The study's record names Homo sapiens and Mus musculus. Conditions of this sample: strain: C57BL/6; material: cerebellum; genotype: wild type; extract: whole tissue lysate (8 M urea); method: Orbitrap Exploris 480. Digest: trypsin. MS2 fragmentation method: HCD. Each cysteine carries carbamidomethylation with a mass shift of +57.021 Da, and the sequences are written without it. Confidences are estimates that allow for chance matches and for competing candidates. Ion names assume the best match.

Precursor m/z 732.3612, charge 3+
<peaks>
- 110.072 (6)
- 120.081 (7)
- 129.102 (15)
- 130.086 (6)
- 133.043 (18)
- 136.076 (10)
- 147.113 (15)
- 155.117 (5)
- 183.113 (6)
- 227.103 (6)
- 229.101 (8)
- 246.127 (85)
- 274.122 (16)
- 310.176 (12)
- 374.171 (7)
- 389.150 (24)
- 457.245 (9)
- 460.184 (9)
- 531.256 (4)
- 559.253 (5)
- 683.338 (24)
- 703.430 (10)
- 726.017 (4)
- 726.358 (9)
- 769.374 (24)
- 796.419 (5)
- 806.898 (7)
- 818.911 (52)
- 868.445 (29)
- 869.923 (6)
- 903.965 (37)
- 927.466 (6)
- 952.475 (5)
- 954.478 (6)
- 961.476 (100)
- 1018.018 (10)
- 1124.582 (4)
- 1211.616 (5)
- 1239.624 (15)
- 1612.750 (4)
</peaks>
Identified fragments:
147.113 y1 +K
310.176 y2 +Y
457.245 y3 +F
683.338 y5 +PE
796.419 y6 +L
927.466 y7 +M
769.374 y12++
818.911 y13++ +V
868.445 y14++ +V
903.965 y15++ +A
961.476 y16++ +D
1018.018 y17++ +L
274.122 b2 +CL
389.150 b3 +D
460.184 b4 +A
559.253 b5 +V
869.923 b15++
129.102 y1-H2O
130.086 y1-NH3
952.475 y16-H2O++
133.043 a1
246.127 a2
531.256 a5
726.358 p-H2O+++
227.103 internal-PE
374.171 internal-PEF
110.072 immonium H
120.081 immonium F
136.076 immonium Y
Suggested sequence: CLDAVVSTRHEMLPEFYK, probability 0.99
Elemental formula: C97H151N25O29S2 | Calculated mass: 2194.0551 Da | Mass error: +3.0 ppm | Matched intensity: 88%